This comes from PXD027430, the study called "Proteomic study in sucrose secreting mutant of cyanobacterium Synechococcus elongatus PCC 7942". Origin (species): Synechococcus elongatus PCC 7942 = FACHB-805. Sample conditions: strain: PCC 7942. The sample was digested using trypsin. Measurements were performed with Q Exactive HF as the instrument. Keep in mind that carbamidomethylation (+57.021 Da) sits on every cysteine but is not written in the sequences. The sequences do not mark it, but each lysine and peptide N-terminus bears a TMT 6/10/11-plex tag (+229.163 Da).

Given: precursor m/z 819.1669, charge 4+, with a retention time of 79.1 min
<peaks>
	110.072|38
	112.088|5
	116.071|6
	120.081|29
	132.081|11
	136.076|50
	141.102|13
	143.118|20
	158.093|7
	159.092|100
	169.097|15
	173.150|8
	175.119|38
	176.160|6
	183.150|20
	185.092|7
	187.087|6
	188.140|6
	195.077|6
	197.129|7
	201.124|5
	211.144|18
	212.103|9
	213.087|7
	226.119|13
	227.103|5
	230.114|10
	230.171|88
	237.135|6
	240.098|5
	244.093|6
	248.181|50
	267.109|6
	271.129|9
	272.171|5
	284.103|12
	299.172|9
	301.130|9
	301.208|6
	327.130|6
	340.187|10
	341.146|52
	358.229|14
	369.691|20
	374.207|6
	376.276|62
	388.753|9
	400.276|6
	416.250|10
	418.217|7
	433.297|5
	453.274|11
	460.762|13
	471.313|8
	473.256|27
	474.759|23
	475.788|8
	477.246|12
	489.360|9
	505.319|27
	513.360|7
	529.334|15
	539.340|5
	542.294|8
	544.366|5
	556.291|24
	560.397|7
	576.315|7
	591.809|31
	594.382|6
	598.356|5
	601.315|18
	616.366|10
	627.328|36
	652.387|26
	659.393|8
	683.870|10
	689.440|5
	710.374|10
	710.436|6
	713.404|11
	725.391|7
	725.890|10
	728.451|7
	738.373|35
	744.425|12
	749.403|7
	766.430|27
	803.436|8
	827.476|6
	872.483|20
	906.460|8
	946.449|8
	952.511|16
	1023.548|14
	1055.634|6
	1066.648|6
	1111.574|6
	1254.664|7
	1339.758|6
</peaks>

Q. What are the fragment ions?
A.
  376.276 y1+ +K
  505.319 y2+ +E
  652.387 y3+ +F
  766.430 y4+ +N
  952.511 y5+ +W
  1023.548 y6+ +A
  358.229 b2+ +GA
  473.256 b3+ +D
  601.315 b4+ +Q
  738.373 b5+ +H
  369.691 b5++
  418.217 b6++ +P
  474.759 b7++ +L
  1111.574 b8+ +Y
  556.291 b8++
  591.809 b9++ +A
  627.328 b10++ +A
  683.870 b11++ +L
  906.460 b15++
  749.403 y4-NH3+
  725.391 b12-H2O++
  710.374 a5+
  141.102 internal PA-CO
  169.097 internal PA
  183.150 internal PL-CO
  185.092 internal DP-CO
  211.144 internal PL
  212.103 internal TQ-H2O
  213.087 internal DP
  226.119 internal PAG
  230.114 internal TQ
  244.093 internal DQ
  301.130 internal WN
  341.146 internal DPAG
  374.207 internal PLY
  110.072 imm. H
  120.081 imm. F
  136.076 imm. Y
  159.092 imm. W
  230.171 whole tag
  725.890 b12-H2O++ isotope

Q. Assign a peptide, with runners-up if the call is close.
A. GADQHPLYAALTQTDPAGDVAWNFEK
Certainty: firm, 99%

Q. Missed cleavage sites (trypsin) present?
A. Count: 0.

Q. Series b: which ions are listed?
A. b2, b3, b4, b5, b6, b7, b8, b9, b10, b11 and b15.

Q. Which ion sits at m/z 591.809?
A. m/z 591.809 is identified as b9++, representing the first 9 residues (GADQHPLYA), charge 2+.